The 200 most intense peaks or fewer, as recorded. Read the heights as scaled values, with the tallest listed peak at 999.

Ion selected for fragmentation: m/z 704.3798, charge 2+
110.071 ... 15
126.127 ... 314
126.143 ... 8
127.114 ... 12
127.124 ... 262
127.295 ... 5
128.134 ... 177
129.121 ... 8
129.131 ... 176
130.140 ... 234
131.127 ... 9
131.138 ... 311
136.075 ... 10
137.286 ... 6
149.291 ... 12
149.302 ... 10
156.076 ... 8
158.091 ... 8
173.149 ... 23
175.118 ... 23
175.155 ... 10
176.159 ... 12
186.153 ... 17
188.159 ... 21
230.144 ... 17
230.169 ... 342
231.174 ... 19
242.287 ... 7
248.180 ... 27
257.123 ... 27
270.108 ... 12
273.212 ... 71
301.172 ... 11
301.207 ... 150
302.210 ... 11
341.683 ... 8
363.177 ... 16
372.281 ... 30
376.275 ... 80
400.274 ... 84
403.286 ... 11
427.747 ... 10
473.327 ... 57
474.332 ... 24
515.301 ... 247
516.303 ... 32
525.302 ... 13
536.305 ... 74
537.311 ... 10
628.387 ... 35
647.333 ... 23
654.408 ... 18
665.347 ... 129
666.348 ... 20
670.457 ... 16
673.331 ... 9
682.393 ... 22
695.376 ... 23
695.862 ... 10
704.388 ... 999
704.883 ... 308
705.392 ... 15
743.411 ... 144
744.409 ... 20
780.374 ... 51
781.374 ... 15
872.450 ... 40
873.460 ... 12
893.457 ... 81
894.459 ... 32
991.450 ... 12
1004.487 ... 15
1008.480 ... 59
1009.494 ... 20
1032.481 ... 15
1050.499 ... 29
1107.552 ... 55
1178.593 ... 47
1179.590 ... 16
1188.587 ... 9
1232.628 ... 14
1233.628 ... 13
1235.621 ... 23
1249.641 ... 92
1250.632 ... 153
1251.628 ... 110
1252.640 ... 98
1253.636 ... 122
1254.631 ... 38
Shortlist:
#1 (+229.16)-AVDIDEC(+57.02)K(+229.16) [0.99]
Formula: C54[13C]8H104N12[15N]2O20S | Calculated monoisotopic mass: 1406.7481 Da | Mass error: -2.2 ppm | Explained intensity: 56% | Cleavages seen: 7 of 7 | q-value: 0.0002 | Observed mass: 1406.745 Da | Order not fixed by the main ion series: none
Marked peaks: tag reporter (126.127) | tag reporter (127.124) | tag reporter (128.134) | tag reporter (129.131) | tag reporter (130.140) | tag reporter (131.138) | whole tag (230.169) | whole tag iso1 (231.174) | a1+ (273.212) | b1+ (301.207) | b1+ iso1 (302.210) | a2+ (372.281) | y1+ (376.275) | b2+ (400.274) | b3+ (515.301) | b3+ iso1 (516.303) | y2+ (536.305) | y2+ iso1 (537.311) | b4+ (628.387) | y3-H2O+ (647.333) | y3+ (665.347) | y3+ iso1 (666.348) | parent-H2O++ (695.376) | parent-NH3++ (695.862) | b5+ (743.411) | b5+ iso1 (744.409) | y4+ (780.374) | y4+ iso1 (781.374) | b6+ (872.450) | b6+ iso1 (873.460) | y5+ (893.457) | y5+ iso1 (894.459) | y6-NH3+ (991.450) | a7+ (1004.487) | y6+ (1008.480) | b7+ (1032.481) | y7+ (1107.552)

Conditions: The study's record names Homo sapiens and Mus musculus. Experimental condition: method: TMT isobaric labelling, high pH reversed-phase fractionation, nanoLC-MS/MS DDA; fraction: fraction 7. Proteolysis was carried out with trypsin. Fragmentation mode: HCD.